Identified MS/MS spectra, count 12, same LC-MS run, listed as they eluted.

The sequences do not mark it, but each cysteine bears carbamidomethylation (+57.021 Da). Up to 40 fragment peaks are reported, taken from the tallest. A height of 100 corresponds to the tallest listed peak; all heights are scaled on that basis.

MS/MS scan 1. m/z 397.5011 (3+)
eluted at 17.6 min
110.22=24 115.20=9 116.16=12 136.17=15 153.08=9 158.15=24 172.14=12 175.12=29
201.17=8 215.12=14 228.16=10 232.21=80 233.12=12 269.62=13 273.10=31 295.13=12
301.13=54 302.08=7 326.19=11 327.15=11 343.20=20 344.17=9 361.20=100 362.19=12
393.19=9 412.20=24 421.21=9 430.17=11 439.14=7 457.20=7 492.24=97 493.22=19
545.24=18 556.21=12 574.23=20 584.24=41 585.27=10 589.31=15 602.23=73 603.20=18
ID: HYEDGPMEGR
Reliability: high
Mods: none | Chemical formula: C49H71N15O18S | Calculated mass: 1189.4822 Da | Share of listed intensity explained: 77% | Bond coverage: 8 of 9 | Residues whose order the peaks leave open: H1-Y2
Fragment matches:
- 361.20: y3
- 492.24: y4
- 232.21: y2
- 602.23: b5
- 301.13: b2
- 584.24: b5-H2O
- 273.10: a2
- 175.12: y1
- 412.20: b3-H2O
- 158.15: y1-NH3
- 343.20: y3-H2O
- 493.22: y4 isotope
- 545.24: b4
- 603.20: b5 isotope
- 589.31: y5
- 136.17: imm Y
- 215.12: y2-NH3
- 295.13: y5^2
- 362.19: y3 isotope
- 430.17: b3
- 585.27: b5-H2O isotope

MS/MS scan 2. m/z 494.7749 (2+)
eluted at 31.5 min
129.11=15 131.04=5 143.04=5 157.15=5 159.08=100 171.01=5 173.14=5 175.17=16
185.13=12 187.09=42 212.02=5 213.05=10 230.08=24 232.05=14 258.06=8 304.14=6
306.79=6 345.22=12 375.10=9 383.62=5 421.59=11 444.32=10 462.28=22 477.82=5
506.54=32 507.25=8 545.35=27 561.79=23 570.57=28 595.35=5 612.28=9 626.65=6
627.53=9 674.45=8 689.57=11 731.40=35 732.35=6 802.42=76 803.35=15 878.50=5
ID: SVAGETVIGR
Reliability: high
Mods: none | Chemical formula: C41H73N13O15 | Calculated mass: 987.5349 Da | Share of listed intensity explained: 60% | Bond coverage: 8 of 9 | Residues whose order the peaks leave open: S1-V2
Fragment matches:
- 159.08: a2
- 802.42: y8
- 187.09: b2
- 731.40: y7
- 545.35: y5
- 230.08: a3
- 175.17: y1
- 803.35: y8 isotope
- 232.05: y2
- 345.22: y3
- 444.32: y4
- 674.45: y6
- 258.06: b3
- 732.35: y7 isotope
- 157.15: y1-H2O

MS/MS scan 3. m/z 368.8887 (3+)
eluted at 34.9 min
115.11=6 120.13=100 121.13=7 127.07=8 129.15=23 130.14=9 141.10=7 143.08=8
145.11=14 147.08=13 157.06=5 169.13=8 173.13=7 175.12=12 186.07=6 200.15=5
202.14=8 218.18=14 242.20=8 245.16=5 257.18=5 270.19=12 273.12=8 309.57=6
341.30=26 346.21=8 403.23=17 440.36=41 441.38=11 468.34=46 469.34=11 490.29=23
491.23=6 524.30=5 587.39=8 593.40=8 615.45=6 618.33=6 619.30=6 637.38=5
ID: RIVVFSGGAAK
Reliability: high
Mods: none | Chemical formula: C50H85N15O13 | Calculated mass: 1103.6451 Da | Share of listed intensity explained: 72% | Bond coverage: 8 of 10 | Residues whose order the peaks leave open: R1-I2
Fragment matches:
- 120.13: imm F
- 468.34: b4
- 440.36: a4
- 341.30: a3
- 490.29: y6
- 129.15: a1 or y1-H2O
- 403.23: y5
- 145.11: y3^2
- 218.18: y2
- 147.08: y1
- 270.19: b2
- 469.34: b4 isotope
- 202.14: y5^2
- 242.20: a2
- 346.21: y4
- 615.45: b5
- 491.23: y6 isotope
- 637.38: y7
- 200.15: y2-H2O

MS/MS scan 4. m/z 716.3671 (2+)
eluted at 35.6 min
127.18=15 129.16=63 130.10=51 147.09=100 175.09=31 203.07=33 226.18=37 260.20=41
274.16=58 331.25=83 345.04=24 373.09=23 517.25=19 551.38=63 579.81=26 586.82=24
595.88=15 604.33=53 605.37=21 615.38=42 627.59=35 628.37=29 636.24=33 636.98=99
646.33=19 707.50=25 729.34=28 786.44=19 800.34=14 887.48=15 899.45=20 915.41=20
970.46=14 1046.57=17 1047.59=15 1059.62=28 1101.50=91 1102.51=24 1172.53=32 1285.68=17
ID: AMAVAARDEADALK
Reliability: high
Mods: none | Chemical formula: C59H102N18O21S | Calculated mass: 1430.7188 Da | Share of listed intensity explained: 66% | Bond coverage: 8 of 13 | Residues whose order the peaks leave open: A1-M2, A5-D8, A10-D11
Fragment matches:
- 147.09: y1
- 1101.50: b11
- 331.25: y3
- 551.38: b11^2
- 129.16: y1-H2O
- 274.16: b3
- 615.38: y12^2
- 260.20: y2
- 203.07: b2
- 1172.53: b12
- 175.09: a2
- 1059.62: y10
- 579.81: y11^2
- 707.50: p-H2O^2
- 586.82: b12^2
- 1102.51: b11 isotope
- 373.09: b4
- 915.41: b9
- 899.45: y8-H2O
- 517.25: y5
- 646.33: y6
- 786.44: b8
- 1285.68: b13
- 887.48: a9
- 970.46: y9-H2O

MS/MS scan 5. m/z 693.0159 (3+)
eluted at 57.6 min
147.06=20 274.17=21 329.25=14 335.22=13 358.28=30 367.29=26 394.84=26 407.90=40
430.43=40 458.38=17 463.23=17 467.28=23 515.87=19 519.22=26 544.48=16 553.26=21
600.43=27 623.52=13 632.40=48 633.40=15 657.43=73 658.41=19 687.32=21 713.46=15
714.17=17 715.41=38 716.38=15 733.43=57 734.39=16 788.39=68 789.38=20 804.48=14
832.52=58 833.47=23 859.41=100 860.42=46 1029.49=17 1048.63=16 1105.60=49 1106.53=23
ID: RFNTITVTDGIAMGHQGMK
Reliability: high
Mods: none | Chemical formula: C88H145N27O27S2 | Calculated mass: 2076.0245 Da | Share of listed intensity explained: 85% | Bond coverage: 14 of 18 | Residues whose order the peaks leave open: R1-T4, G17-M18
Fragment matches:
- 859.41: y8
- 657.43: y6
- 788.39: y7
- 832.52: b7
- 733.43: b6
- 1105.60: b10
- 632.40: b5
- 860.42: y8 isotope
- 430.43: y8^2
- 715.41: b6-H2O
- 600.43: y5
- 519.22: b4
- 367.29: b6^2
- 394.84: y7^2
- 1106.53: b10 isotope
- 833.47: b7 isotope
- 467.28: b8^2
- 687.32: p-H2O^3
- 553.26: b10^2
- 147.06: y1
- 789.38: y7 isotope
- 658.41: y6 isotope
- 463.23: y4
- 1029.49: y10
- 1048.63: b9
- 544.48: b10-H2O^2
- 734.39: b6 isotope
- 633.40: b5 isotope
- 329.25: y6^2
- 804.48: a7
- 623.52: y12^2
- 335.22: y3

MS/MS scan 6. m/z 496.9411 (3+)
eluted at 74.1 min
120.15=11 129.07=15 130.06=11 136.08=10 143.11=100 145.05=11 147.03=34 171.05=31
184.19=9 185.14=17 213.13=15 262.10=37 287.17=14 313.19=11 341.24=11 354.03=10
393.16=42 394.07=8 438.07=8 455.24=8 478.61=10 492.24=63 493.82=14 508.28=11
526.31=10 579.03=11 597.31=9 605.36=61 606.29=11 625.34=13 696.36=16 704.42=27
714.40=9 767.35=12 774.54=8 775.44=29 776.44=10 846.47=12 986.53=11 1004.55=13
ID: AVGSGLGTAAVIVMDK
Reliability: high
Mods: none | Chemical formula: C64H113N17O21S | Calculated mass: 1487.8018 Da | Share of listed intensity explained: 78% | Bond coverage: 10 of 15 | Residues whose order the peaks leave open: A1-V2, G3-L6, G7-T8
Fragment matches:
- 143.11: a2
- 492.24: y4
- 605.36: y5
- 393.16: y3
- 262.10: y2
- 147.03: y1
- 171.05: b2
- 775.44: y7
- 704.42: y6
- 696.36: b9-H2O
- 129.07: y1-H2O
- 287.17: a4
- 493.82: y10-H2O^2
- 625.34: b8-H2O
- 1004.55: y10
- 846.47: y8
- 767.35: b10-H2O
- 986.53: y10-H2O
- 579.03: y12-H2O^2
- 606.29: y5 isotope
- 313.19: b8-H2O^2
- 776.44: y7 isotope
- 714.40: b9
- 394.07: y3 isotope

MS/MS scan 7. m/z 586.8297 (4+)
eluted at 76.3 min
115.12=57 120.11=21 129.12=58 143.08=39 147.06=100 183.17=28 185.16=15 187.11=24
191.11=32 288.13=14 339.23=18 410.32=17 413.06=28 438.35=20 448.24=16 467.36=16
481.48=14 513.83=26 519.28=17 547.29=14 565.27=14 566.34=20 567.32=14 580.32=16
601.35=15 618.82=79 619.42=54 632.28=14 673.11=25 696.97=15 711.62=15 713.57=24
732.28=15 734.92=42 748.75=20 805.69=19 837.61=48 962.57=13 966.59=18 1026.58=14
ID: AAGETLKPLAGVPIGM[Oxidation]KDLFATK
Reliability: fairly high
Mods: oxidation on M16 | Chemical formula: C106H178N26O31S | Calculated mass: 2343.2872 Da | Share of listed intensity explained: 56% | Bond coverage: 9 of 22 | Residues whose order the peaks leave open: G3-E4, T5-L6, P8-L9, G11-V12, P13-I14, G15-T22
Fragment matches:
- 147.06: y1
- 618.82: y11^2
- 129.12: y1-H2O
- 115.12: a2
- 837.61: y16^2
- 734.92: y21^3
- 143.08: b2
- 413.06: y11^3
- 513.83: y9^2
- 673.11: y19^3
- 120.11: imm F
- 448.24: y4-H2O
- 601.35: y17^3
- 732.28: y14^2
- 696.97: y13^2
- 1026.58: y9

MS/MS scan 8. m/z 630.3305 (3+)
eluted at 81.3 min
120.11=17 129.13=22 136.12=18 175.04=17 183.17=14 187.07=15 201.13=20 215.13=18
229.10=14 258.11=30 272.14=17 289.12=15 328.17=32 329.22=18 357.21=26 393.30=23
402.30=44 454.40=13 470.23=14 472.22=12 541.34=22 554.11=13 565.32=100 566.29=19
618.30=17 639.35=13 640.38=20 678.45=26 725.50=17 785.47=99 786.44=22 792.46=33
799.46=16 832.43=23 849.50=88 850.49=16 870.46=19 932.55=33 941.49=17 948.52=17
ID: AGEVIEAEAAVGNLYINR
Reliability: high
Mods: none | Chemical formula: C82H133N23O28 | Calculated mass: 1887.9690 Da | Share of listed intensity explained: 56% | Bond coverage: 14 of 17 | Residues whose order the peaks leave open: A1-G2, E6-E8
Fragment matches:
- 565.32: y4
- 849.50: y7
- 402.30: y3
- 792.46: y6
- 258.11: b3
- 357.21: b4
- 678.45: y5
- 832.43: y7-NH3
- 129.13: b2
- 566.29: y4 isotope
- 870.46: b9
- 136.12: imm Y
- 948.52: y8
- 175.04: y1
- 941.49: b10
- 272.14: y2-NH3
- 850.49: y7 isotope
- 799.46: b8
- 289.12: y2
- 470.23: b5

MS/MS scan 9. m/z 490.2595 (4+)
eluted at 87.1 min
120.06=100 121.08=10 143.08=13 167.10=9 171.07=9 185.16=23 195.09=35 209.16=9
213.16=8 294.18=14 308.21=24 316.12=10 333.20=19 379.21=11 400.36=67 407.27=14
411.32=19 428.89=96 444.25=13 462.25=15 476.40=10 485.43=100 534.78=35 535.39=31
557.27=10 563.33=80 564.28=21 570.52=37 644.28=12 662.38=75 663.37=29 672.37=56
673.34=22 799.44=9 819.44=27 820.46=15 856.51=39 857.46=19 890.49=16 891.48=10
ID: KWELDFAVIGHVTETGR
Reliability: high
Mods: none | Chemical formula: C89H136N24O26 | Calculated mass: 1957.0058 Da | Share of listed intensity explained: 80% | Bond coverage: 12 of 16 | Residues whose order the peaks leave open: K1-E3, T15-R17
Fragment matches:
- 120.06: imm F
- 485.43: y9^2
- 428.89: y8^2
- 563.33: y5
- 662.38: y6
- 400.36: y7^2
- 672.37: b5
- 856.51: y8
- 570.52: y11^2
- 534.78: y10^2
- 663.37: y6 isotope
- 819.44: b6
- 673.34: b5 isotope
- 564.28: y5 isotope
- 857.46: y8 isotope
- 333.20: y3
- 890.49: b7
- 820.46: b6 isotope
- 462.25: y4
- 444.25: b3
- 316.12: y3-NH3
- 476.40: y9-H2O^2
- 891.48: b7 isotope
- 557.27: b4
- 799.44: y7
- 167.10: y3^2

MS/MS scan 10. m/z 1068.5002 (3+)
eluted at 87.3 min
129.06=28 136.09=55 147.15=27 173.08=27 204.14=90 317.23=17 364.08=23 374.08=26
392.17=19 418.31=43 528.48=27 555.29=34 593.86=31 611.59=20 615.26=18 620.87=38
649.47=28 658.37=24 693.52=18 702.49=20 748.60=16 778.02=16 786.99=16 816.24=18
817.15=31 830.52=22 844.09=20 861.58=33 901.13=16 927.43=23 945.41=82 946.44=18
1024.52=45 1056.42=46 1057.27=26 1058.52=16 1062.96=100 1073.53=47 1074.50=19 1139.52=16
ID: SLYIDRIYDTYIDEEQLQDCDHTIGK
Reliability: high
Mods: only the fixed ones | Chemical formula: C139H211N35O50S | Calculated mass: 3202.4765 Da | Share of listed intensity explained: 71% | Bond coverage: 16 of 25 | Residues whose order the peaks leave open: S1-Y3, I4-I7, I12-D13, E14-Q16, C20-D21
Fragment matches:
- 204.14: y2
- 945.41: y8
- 136.09: imm Y
- 1073.53: y9
- 1056.42: y9-NH3
- 1024.52: b8
- 418.31: y4
- 620.87: b10^2
- 555.29: y5
- 861.58: b7
- 593.86: y10^2
- 129.06: y1-H2O
- 173.08: a2
- 147.15: y1
- 1057.27: y9-NH3 isotope
- 927.43: y8-H2O
- 364.08: b3
- 830.52: y7
- 702.49: b11^2
- 1074.50: y9 isotope
- 816.24: b13^2
- 946.44: y8 isotope
- 317.23: y3
- 778.02: y13-H2O^2
- 901.13: y15^2
- 1139.52: b9
- 786.99: y13^2

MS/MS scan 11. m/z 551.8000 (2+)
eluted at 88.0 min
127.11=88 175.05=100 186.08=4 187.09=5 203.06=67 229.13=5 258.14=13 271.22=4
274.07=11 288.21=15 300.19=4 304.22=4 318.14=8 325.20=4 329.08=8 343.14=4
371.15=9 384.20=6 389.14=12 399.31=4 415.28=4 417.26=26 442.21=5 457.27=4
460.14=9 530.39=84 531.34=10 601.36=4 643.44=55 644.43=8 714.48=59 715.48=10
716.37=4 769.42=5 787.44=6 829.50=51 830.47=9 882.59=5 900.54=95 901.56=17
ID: AMADAILERL
Reliability: high
Mods: none | Chemical formula: C47H83N13O15S | Calculated mass: 1101.5852 Da | Share of listed intensity explained: 80% | Bond coverage: 7 of 9 | Residues whose order the peaks leave open: A1-M2, R9-L10
Fragment matches:
- 175.05: a2
- 900.54: y8
- 530.39: y4
- 203.06: b2
- 714.48: y6
- 643.44: y5
- 829.50: y7
- 417.26: y3
- 901.56: y8 isotope
- 288.21: y2
- 389.14: b4
- 274.07: b3
- 531.34: y4 isotope
- 715.48: y6 isotope
- 460.14: b5
- 830.47: y7 isotope
- 371.15: b4-H2O
- 644.43: y5 isotope
- 787.44: a8
- 442.21: b5-H2O
- 882.59: y8-H2O
- 415.28: y7^2
- 186.08: b2-NH3
- 271.22: y2-NH3
- 399.31: y3-H2O

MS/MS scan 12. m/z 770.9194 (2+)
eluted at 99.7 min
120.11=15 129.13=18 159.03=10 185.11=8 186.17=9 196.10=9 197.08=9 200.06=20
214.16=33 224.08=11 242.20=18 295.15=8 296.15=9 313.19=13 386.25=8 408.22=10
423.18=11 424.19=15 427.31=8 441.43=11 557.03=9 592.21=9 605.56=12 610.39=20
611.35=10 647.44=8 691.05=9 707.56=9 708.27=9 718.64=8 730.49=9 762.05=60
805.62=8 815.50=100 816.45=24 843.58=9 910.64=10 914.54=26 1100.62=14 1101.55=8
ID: QIAQWVPLMIEGR
Reliability: high
Mods: none | Chemical formula: C70H113N19O18S | Calculated mass: 1539.8232 Da | Share of listed intensity explained: 66% | Bond coverage: 5 of 12 | Residues whose order the peaks leave open: Q1-I2, P7-R13
Fragment matches:
- 815.50: y7
- 762.05: p-H2O^2
- 214.16: a2
- 914.54: y8
- 816.45: y7 isotope
- 610.39: b5-NH3
- 242.20: b2
- 424.19: b4-NH3
- 1100.62: y9
- 313.19: b3
- 441.43: b4
- 423.18: b4-H2O
- 224.08: b2-H2O
- 408.22: y7^2
- 611.35: b5-NH3 isotope
- 159.03: imm W
- 296.15: b3-NH3
- 1101.55: y9 isotope
- 295.15: b3-H2O

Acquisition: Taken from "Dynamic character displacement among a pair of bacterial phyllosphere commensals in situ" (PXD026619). Organisms in this study: Rhizobium sp. Leaf68 and Sphingomonas sp. Leaf257. Protease used: trypsin. Fragment spectra were generated by HCD and measured on Orbitrap Fusion. The fragment scans are low resolution (about ±0.5 m/z).